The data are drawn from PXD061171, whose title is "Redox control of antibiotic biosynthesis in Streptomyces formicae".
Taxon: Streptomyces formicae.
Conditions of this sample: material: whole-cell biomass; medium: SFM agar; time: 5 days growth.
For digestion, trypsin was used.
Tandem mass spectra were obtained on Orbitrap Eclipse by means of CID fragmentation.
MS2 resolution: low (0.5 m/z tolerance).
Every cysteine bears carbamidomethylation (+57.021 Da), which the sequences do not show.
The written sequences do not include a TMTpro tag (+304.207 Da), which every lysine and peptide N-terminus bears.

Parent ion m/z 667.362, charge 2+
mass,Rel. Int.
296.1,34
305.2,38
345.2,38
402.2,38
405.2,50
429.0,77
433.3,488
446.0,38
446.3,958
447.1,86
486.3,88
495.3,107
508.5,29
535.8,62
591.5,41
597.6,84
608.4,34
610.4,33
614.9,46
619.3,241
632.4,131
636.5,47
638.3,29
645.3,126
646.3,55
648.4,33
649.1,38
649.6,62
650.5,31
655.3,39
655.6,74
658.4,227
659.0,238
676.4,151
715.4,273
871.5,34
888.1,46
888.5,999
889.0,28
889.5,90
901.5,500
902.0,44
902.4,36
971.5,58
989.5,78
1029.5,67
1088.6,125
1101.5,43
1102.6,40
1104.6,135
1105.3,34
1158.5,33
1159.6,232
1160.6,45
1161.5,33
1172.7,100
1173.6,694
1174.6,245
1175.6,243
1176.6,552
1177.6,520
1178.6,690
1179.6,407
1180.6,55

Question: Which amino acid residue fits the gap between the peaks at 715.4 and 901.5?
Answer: Gap: 186.1 | Match: tryptophan (W) | Residue mass: 186.1

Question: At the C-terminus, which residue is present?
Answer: The residue is arginine (R).

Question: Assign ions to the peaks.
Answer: 345.2 [y3], 405.2 [a1], 433.3 [b1], 446.3 [y4], 447.1 [y4 isotope], 591.5 [a2], 619.3 [b2], 648.4 [a3], 658.4 [y6 or b3-H2O], 676.4 [b3], 715.4 [y7], 871.5 [b5-NH3], 888.5 [b5], 901.5 [y8], 971.5 [b6-H2O], 989.5 [b6], 1088.6 [b7], 1159.6 [b8], 1160.6 [b8 isotope]

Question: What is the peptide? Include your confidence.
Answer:
  QWGPDTVAR	near certain, 99%

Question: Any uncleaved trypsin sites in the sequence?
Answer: Count: 0.

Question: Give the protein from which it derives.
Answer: Arginase (KY5_6832, A0A291QJ67), residues 200 to 208.

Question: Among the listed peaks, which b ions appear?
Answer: b1, b2, b3, b5, b6, b7 and b8.